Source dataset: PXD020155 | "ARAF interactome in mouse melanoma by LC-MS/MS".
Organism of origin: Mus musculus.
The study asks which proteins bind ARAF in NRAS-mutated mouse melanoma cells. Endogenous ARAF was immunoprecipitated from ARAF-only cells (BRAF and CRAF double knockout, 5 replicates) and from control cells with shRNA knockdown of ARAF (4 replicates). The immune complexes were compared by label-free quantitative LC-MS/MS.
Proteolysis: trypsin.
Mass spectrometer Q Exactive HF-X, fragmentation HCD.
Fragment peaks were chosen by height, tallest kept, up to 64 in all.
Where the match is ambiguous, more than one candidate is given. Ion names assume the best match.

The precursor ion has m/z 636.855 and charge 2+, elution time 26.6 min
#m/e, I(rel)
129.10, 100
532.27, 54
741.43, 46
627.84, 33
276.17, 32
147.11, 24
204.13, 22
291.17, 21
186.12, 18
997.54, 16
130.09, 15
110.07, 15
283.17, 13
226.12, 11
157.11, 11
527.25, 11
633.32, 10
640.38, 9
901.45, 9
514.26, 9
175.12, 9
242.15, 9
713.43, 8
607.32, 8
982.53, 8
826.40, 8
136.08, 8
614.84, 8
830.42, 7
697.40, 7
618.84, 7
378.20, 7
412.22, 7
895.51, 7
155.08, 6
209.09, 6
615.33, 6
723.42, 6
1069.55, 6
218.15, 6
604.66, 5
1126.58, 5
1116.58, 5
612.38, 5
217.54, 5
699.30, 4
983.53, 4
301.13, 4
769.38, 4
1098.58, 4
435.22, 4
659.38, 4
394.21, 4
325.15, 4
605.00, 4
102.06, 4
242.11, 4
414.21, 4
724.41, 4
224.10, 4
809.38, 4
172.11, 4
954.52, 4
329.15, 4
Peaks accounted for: {"147.11": "y1 +K", "204.13": "y2 +G", "291.17": "y3 +S", "378.20": "y4 +S", "435.22": "y5 +G", "532.27": "y6 +P", "633.32": "y7 +T", "1116.58": "y12", "640.38": "b6", "741.43": "b7 +T", "895.51": "b9 +PG", "982.53": "b10 +S", "1069.55": "b11 +S", "1126.58": "b12 +G", "129.10": "y1-18", "130.09": "y1-17", "186.12": "y2-18", "514.26": "y6-18", "1098.58": "y12-18", "723.42": "b7-18", "724.41": "b7-17", "612.38": "a6", "713.43": "a7", "627.84": "precursor-18^2+", "155.08": "int. PG", "224.10": "int. PGS-18", "242.11": "int. PGS", "329.15": "int. PGSS"}
Top candidate: RPVSTVTPGSSGK
How sure: fairly confident
Alternative assignments: nothing close
Formula: C53H93N17O19; Backbone bonds with an ion: 8 of 12; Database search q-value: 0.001; Protein's organism: Mus musculus